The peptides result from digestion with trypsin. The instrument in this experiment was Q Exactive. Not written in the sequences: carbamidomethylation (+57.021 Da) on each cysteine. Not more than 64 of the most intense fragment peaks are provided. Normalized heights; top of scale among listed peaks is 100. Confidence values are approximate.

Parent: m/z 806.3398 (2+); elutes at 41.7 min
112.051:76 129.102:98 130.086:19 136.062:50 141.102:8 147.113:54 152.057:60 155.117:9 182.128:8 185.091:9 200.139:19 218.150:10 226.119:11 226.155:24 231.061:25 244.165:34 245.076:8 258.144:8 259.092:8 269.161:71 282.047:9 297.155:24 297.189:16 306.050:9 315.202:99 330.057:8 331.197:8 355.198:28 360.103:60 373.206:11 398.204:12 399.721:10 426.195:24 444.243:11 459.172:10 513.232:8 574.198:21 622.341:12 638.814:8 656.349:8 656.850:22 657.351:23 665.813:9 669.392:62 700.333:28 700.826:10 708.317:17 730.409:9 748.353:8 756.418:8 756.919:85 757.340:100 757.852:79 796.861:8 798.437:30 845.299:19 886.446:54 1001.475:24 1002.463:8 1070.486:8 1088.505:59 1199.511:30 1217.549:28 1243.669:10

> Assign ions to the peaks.
m/z 147.113: y1
m/z 218.150: y2
m/z 315.202: y3
m/z 444.243: y4
m/z 669.392: y6
m/z 886.446: y8
m/z 1001.475: y9
m/z 1088.505: y10
m/z 1217.549: y11
m/z 665.813: y12^2+
m/z 282.047: b3
m/z 129.102: y1-18
m/z 130.086: y1-17
m/z 200.139: y2-18
m/z 297.189: y3-18
m/z 1070.486: y10-18
m/z 700.333: y13-98^2+
m/z 297.155: b4-98
m/z 426.195: b5-98
m/z 513.232: b6-98
m/z 1199.511: b12-98
m/z 355.198: int(PKE)

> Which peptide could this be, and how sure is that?
GGS(ph)LESDGCPKEPAK (confidence 0.99)

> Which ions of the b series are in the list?
b3.

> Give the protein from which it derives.
Methyl-CpG-binding protein 2 (MECP2, I2CX16, Macaca mulatta), residues 433 to 447; it is shared, with other genes numbering 1.

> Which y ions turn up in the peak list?
y1, y2, y3, y4, y6, y8, y9, y10, y11 and y12.